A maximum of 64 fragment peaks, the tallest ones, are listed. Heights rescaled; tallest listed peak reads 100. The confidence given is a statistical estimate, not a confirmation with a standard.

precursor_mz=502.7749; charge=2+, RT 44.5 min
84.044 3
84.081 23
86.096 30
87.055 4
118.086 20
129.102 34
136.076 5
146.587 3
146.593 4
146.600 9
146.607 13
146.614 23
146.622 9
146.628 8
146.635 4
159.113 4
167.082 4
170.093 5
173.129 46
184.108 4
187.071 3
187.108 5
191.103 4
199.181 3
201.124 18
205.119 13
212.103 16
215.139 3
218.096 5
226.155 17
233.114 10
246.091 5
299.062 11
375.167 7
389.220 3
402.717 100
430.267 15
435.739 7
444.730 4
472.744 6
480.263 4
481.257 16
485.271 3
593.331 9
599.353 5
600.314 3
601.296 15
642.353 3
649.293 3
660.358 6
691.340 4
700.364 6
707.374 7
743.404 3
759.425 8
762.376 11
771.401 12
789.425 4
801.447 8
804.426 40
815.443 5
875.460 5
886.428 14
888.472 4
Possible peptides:
#1 SLPNYPKSV, probability 0.99
Mods: none | Error: +1.4 ppm | Matched intensity: 54% | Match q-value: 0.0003 | Taxon: Homo sapiens | Residues whose order the peaks leave open: S1-L2, P6-K7
Peak labels:
84.044 3 unassigned
84.081 23 imm(K-NH3)
86.096 30 imm(L/I)
87.055 4 imm(N)
118.086 20 y1
129.102 34 unassigned
136.076 5 imm(Y)
146.587 3 unassigned
146.593 4 unassigned
146.600 9 unassigned
146.607 13 unassigned
146.614 23 unassigned
146.622 9 unassigned
146.628 8 unassigned
146.635 4 unassigned
159.113 4 unassigned
167.082 4 unassigned
170.093 5 unassigned
173.129 46 a2
184.108 4 PN-CO internal
187.071 3 unassigned
187.108 5 y2-H2O
191.103 4 unassigned
199.181 3 unassigned
201.124 18 b2
205.119 13 y2
212.103 16 PN internal
215.139 3 unassigned
218.096 5 unassigned
226.155 17 PK internal
233.114 10 unassigned
246.091 5 unassigned
299.062 11 unassigned
375.167 7 PNY internal
389.220 3 YPK internal
402.717 100 y7++
430.267 15 y4
435.739 7 unassigned
444.730 4 unassigned
472.744 6 unassigned
480.263 4 unassigned
481.257 16 unassigned
485.271 3 unassigned
593.331 9 y5
599.353 5 unassigned
600.314 3 PNYPK internal
601.296 15 unassigned
642.353 3 unassigned
649.293 3 unassigned
660.358 6 unassigned
691.340 4 unassigned
700.364 6 unassigned
707.374 7 y6
743.404 3 unassigned
759.425 8 unassigned
762.376 11 unassigned
771.401 12 unassigned
789.425 4 unassigned
801.447 8 unassigned
804.426 40 y7
815.443 5 unassigned
875.460 5 unassigned
886.428 14 unassigned
888.472 4 unassigned

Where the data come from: The sample is from Homo sapiens. No protease step here; the peptides were measured undigested. Run on Orbitrap Fusion, fragmented with HCD.